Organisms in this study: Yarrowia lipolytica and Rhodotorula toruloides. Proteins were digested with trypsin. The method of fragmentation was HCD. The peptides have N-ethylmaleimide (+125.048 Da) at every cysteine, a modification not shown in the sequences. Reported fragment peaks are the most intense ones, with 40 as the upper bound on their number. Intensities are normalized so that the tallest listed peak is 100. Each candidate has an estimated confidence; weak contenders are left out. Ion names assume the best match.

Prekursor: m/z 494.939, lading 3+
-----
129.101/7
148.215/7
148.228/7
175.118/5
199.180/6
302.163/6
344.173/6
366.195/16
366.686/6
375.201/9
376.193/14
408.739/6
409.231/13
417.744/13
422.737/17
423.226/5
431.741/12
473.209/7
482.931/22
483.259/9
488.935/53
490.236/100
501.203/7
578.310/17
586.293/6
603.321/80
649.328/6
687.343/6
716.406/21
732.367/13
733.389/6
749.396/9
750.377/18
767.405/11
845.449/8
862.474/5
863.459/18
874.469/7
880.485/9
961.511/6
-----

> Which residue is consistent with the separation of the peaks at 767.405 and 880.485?
Observed difference: 113.080. Matching residue: leucine or isoleucine (L/I). Residue mass: 113.084.

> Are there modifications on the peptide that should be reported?
None.

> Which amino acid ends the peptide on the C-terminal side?
The residue is arginine (R).

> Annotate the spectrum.
175.118 (y(1) +R), 376.193 (y(3) +SN), 490.236 (y(4) +N), 603.321 (y(5) +I), 302.163 (y(5)^2+), 716.406 (y(6) +L), 409.231 (y(7)^2+ +T), 874.469 (y(8) +G), 961.511 (y(9) +S), 578.310 (y(11)^2+ +PP), 767.405 (b(8)), 880.485 (b(9) +L), 473.209 (y(4)-NH3), 586.293 (y(5)-NH3), 649.328 (b(7)-NH3), 749.396 (b(8)-H2O), 750.377 (b(8)-NH3), 375.201 (b(8)-H2O^2+), 862.474 (b(9)-H2O), 863.459 (b(9)-NH3), 431.741 (b(9)-H2O^2+), 488.935 (precursor-H2O^3+)

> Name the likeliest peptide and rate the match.
QAKPPSGTLINSNR (prob. 99%)

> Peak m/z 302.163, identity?
m/z 302.163 is labelled y(5)^2+, which refers to the last 5 residues (INSNR), charge 2+.

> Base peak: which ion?
What appears at m/z 490.236 is y(4), namely the last 4 residues (NSNR), charge 1+.

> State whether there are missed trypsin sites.
No, none.